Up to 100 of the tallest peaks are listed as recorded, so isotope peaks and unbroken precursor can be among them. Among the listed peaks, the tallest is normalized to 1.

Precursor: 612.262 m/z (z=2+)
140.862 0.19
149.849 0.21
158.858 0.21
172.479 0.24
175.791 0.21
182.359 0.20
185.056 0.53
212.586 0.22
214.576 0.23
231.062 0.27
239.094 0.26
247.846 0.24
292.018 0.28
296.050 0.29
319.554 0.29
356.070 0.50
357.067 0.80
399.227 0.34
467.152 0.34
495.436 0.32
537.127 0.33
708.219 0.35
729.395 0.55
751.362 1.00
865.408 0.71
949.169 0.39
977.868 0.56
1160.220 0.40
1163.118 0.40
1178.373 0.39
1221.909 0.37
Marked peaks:
- y7, 751.362
- y8, 865.408
- b2, 231.062
Proposed peptide: DDQNGEAEAFK (good, 90%)
Mods: none
Chemical formula: C50H74N14O22
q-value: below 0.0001
From protein: Heart- and neural crest derivatives-expressed protein 2 (Hand2, Q61039)
Protein's organism: Mus musculus
Precursor neutral mass: 1222.509 Da
Order taken from the database: G5-K11

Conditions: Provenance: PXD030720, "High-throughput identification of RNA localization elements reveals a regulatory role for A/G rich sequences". The sample was taken from Mus musculus. The sample: material: RNA pull-down eluate from differentiated neuronal cell lysate; extract: desthiobiotinylated RNA affinity purification. Peptides were produced with trypsin as the protease. Analysis was carried out on Q Exactive HF. Charge deconvolution was applied to those fragments whose charge was readable.